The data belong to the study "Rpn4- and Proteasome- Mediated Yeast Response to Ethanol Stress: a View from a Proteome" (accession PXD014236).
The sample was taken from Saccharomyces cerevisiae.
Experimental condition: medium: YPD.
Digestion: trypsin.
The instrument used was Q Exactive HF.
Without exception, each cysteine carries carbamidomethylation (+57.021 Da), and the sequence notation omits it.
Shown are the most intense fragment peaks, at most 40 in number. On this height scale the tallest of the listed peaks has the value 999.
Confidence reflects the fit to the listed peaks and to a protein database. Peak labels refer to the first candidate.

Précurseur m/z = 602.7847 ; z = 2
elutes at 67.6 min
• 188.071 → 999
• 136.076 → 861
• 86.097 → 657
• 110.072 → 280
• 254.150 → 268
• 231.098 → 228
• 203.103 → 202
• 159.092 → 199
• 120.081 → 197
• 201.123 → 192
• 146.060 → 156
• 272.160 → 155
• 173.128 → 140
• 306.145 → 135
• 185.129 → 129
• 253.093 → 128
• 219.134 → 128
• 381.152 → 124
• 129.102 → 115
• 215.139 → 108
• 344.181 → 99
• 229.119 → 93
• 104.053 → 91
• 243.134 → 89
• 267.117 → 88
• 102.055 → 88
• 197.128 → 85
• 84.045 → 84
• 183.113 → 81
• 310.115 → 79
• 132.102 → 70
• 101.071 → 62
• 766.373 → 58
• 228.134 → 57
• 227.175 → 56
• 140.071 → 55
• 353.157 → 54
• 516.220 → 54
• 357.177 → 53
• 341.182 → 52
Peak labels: {"231.098": "b2 +TE", "344.181": "b3 +L", "766.373": "b7", "203.103": "a2", "310.115": "int. HDG", "381.152": "int. HDGA", "84.045": "imm. E-H2O", "86.097": "imm. L/I", "102.055": "imm. E", "110.072": "imm. H", "136.076": "imm. Y", "159.092": "imm. W"}
Ranking:
- TELIHDGAYW - 0.30
Measured neutral mass: 1203.555 Da